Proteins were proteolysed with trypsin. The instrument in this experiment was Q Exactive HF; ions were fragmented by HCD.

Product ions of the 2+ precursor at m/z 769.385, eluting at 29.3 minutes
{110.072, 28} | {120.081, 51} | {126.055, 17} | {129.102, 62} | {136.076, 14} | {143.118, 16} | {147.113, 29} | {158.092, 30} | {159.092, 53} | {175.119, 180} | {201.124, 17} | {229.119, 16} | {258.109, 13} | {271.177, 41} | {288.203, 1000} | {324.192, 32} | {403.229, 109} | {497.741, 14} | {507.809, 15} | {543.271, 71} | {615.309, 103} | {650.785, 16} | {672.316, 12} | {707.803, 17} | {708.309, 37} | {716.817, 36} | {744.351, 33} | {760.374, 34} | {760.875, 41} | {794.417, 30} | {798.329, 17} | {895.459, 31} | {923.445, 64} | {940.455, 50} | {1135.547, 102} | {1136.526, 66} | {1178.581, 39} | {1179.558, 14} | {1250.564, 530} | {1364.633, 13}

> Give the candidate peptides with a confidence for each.
[Gln->pyro-Glu]-QLVEQGREPDDLR
Confidence in the match: 99%
Other possibilities: none close

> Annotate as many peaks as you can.
  158.092 y1-NH3
  175.119 y1
  201.124 int VE-CO
  229.119 int VE
  258.109 int EQ
  271.177 y2-NH3
  288.203 y2
  324.192 b3
  403.229 y3
  543.271 y9++
  615.309 y5
  744.351 y6
  760.374 parent-H2O++
  760.875 parent-NH3++
  794.417 b7
  940.455 y8-NH3
  1135.547 b10
  1250.564 b11

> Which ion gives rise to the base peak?
The ion at m/z 288.203 is y2, corresponding to the last 2 residues (LR), charge 1+.

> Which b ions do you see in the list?
b3, b7, b10 and b11.

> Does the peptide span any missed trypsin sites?
The number of missed sites is 1: after R7.

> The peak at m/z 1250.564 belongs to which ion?
m/z 1250.564 is b11: the first 11 residues (QLVEQGREPDD), charge 1+.